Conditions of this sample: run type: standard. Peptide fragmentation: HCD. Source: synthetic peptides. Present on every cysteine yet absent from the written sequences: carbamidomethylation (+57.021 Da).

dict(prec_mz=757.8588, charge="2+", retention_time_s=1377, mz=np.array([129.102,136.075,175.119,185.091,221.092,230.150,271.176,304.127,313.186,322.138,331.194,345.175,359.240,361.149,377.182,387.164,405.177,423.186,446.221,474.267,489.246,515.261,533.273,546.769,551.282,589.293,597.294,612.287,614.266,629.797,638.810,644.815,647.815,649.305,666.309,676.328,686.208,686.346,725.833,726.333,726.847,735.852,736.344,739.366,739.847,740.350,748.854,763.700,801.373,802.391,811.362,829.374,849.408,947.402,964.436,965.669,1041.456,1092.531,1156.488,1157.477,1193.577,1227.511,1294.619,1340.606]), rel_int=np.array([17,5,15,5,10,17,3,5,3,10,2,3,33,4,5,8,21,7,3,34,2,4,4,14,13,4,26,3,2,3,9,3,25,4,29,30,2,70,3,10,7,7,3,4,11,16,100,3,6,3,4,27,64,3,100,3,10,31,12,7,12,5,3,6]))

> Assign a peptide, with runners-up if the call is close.
YGTTKDYPDDAIR
Certainty: high

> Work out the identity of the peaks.
m/z 964.436: y8+
m/z 748.854: prec-H2O++
m/z 686.346: y6+
m/z 849.408: y7+
m/z 474.267: y4+
m/z 359.240: y3+
m/z 1092.531: y9+
m/z 676.328: y12++
m/z 666.309: b6+
m/z 829.374: b7+
m/z 597.294: y10++
m/z 647.815: y11++
m/z 405.177: b4-H2O+
m/z 230.150: int(TK)
m/z 175.119: y1+
m/z 546.769: y9++
m/z 551.282: b5+
m/z 1156.488: b10+
m/z 1193.577: y10+
m/z 1041.456: b9+
m/z 221.092: b2+
m/z 322.138: b3+
m/z 638.810: y11-H2O++
m/z 423.186: b4+
m/z 1340.606: b12+
m/z 801.373: a7+
m/z 136.075: immonium Y
m/z 304.127: b3-H2O+
m/z 1227.511: b11+
m/z 533.273: b5-H2O+
m/z 589.293: y5+
m/z 811.362: b7-H2O+
m/z 345.175: int(TKD)
m/z 1294.619: y11+
m/z 446.221: int(TTKD)
m/z 947.402: y8-NH3+
m/z 271.176: y2-NH3+
m/z 614.266: b11++

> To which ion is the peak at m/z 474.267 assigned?
At m/z 474.267: y4+, corresponding to the last 4 residues (DAIR), charge 1+.